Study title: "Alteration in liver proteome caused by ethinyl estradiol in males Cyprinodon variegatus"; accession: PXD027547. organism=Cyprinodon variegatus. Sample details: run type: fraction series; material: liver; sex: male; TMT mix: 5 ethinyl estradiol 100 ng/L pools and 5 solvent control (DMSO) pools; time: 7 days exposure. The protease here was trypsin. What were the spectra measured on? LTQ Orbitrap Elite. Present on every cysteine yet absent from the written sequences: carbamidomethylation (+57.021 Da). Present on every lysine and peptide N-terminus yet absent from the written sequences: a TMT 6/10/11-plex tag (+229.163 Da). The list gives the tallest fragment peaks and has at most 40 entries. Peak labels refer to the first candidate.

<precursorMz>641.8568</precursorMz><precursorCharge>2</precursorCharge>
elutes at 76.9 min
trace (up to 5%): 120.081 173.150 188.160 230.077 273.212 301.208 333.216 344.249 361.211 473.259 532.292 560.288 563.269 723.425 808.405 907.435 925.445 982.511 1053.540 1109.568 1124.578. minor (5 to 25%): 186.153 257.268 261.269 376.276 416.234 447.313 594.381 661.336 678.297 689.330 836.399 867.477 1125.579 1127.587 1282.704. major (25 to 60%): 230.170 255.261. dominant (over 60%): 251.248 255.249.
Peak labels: [(376.28, "y1"), (447.31, "y2"), (594.38, "y3"), (723.43, "y4"), (867.48, "y6"), (982.51, "y7"), (301.21, "b1"), (416.23, "b2"), (473.26, "b3"), (560.29, "b4"), (689.33, "b5"), (836.40, "b6"), (907.44, "b7"), (273.21, "a1"), (532.29, "a4"), (661.34, "a5"), (808.41, "a6"), (1282.70, "precursor"), (120.08, "immonium F"), (230.17, "whole tag")]
Sequence: ADGSEFAK
Confidence: 99%
PTMs: only the fixed ones; Elemental formula: C51[13C]8H93N11[15N]2O18; Calculated monoisotopic mass: 1281.6971 Da; Share of listed intensity explained: 33%; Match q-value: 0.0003; Organism: Cyprinodon variegatus; Residues whose order the peaks leave open: none